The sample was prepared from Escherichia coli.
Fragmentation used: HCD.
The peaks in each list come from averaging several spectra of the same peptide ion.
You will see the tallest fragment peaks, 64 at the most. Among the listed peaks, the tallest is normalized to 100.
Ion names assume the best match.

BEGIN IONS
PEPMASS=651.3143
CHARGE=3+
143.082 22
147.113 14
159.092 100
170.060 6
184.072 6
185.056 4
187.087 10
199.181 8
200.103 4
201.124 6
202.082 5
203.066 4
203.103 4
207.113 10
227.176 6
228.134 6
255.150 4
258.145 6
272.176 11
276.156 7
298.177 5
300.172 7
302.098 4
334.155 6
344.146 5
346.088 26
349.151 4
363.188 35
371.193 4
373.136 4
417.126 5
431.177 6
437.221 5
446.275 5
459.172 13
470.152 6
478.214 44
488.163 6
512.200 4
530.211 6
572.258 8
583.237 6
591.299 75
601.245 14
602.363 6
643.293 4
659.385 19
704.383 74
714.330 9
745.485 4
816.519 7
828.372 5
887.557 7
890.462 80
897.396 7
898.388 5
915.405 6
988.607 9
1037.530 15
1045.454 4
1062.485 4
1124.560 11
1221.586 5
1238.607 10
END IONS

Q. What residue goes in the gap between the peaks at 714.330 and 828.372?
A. Delta = 114.042; match: asparagine (N) (residue mass 114.043).

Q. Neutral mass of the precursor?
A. 1950.921 Da, calculated as (m/z − 1.00728) × 3.

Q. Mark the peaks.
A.
- 143.082: b2
- 147.113: y1
- 159.092: imm. W
- 184.072: internal-NS-H2O
- 185.056: internal-DS-H2O
- 199.181: internal-LL-CO
- 202.082: internal-NS
- 203.066: internal-DS
- 227.176: internal-LL
- 228.134: internal-LN
- 258.145: y2-H2O
- 272.176: internal-WL-CO
- 276.156: y2
- 300.172: internal-WL
- 302.098: internal-AN(+0.98)D
- 334.155: internal-FW
- 344.146: internal-DDL
- 346.088: internal-N(+0.98)DD
- 349.151: internal-NSF
- 363.188: y3
- 373.136: b4
- 417.126: internal-AN(+0.98)DD
- 437.221: y7-NH3 2+
- 459.172: internal-N(+0.98)DDL
- 470.152: b5-H2O
- 478.214: y4
- 488.163: b5
- 583.237: b6-H2O
- 591.299: y5
- 601.245: b6
- 704.383: y6
- 714.330: b7
- 828.372: b8
- 890.462: y7
- 897.396: b9-H2O
- 898.388: b9-NH3
- 915.405: b9
- 1037.530: y8
- 1045.454: b10-NH3
- 1124.560: y9
- 1221.586: y10-NH3
- 1238.607: y10

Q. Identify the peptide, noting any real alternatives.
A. AAN(+0.98)DDLLNSFWLLDSEK
Assignment confidence: 0.99

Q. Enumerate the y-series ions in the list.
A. y1, y2, y3, y4, y5, y6, y7, y8, y9 and y10.

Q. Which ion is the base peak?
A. The ion observed at m/z 159.092 is imm. W. It represents the immonium ion of tryptophan.

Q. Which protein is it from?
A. Autonomous glycyl radical cofactor (grcA, P68066), residues 10 to 26.